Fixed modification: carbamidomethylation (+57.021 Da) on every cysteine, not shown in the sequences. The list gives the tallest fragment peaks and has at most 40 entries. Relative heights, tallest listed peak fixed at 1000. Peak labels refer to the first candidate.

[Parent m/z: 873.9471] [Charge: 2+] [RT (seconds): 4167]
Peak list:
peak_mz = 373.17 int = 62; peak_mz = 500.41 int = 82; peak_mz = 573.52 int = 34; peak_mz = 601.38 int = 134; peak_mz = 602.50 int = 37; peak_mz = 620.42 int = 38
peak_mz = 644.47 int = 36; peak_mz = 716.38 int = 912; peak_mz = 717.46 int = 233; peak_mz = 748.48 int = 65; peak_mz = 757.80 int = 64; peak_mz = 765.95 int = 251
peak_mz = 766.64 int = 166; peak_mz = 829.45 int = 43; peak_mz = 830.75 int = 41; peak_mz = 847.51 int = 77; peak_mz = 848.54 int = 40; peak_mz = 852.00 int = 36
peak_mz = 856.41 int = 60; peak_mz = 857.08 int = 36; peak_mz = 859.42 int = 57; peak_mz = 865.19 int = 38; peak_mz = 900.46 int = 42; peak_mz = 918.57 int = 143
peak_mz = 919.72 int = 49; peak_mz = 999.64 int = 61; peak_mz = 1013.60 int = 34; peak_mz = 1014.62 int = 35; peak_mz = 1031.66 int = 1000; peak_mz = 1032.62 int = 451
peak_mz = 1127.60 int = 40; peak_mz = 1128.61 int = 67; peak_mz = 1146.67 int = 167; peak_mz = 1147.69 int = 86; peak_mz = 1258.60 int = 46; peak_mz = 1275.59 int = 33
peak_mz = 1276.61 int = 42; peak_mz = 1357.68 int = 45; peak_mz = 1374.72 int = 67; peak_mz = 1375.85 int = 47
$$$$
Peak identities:
- 500.41: b9 2+
- 601.38: b5
- 602.50: b5 M+1
- 620.42: y6
- 716.38: b6
- 717.46: b6 M+1
- 748.48: y7
- 765.95: y14 2+
- 847.51: y8
- 848.54: y8 M+1
- 865.19: prec-H2O 2+
- 900.46: b8
- 918.57: y9
- 919.72: y9 M+1
- 999.64: b9
- 1013.60: y10-H2O
- 1014.62: y10-NH3
- 1031.66: y10
- 1032.62: y10 M+1
- 1127.60: b10
- 1128.61: y11-H2O
- 1146.67: y11
- 1147.69: y11 M+1
- 1275.59: y12
- 1374.72: y13
- 1375.85: y13 M+1
Possible identities:
* SERVEDIAVQMVTGGR (confidence 99%)
Modified residues: none
Formula: C71H123N23O26S
Calculated mass: 1745.8730 Da
Cleavages seen: 9 of 15
Residues the ladder does not order: S1-E2, M11-R16

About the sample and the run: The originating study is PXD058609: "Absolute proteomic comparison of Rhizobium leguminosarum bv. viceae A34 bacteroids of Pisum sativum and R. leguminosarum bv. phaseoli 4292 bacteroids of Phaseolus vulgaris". Sample details: material: root nodule bacteroids. Enzyme: trypsin. Data were collected with CID fragmentation on LTQ Orbitrap. The fragment scans are low resolution (about ±0.5 m/z).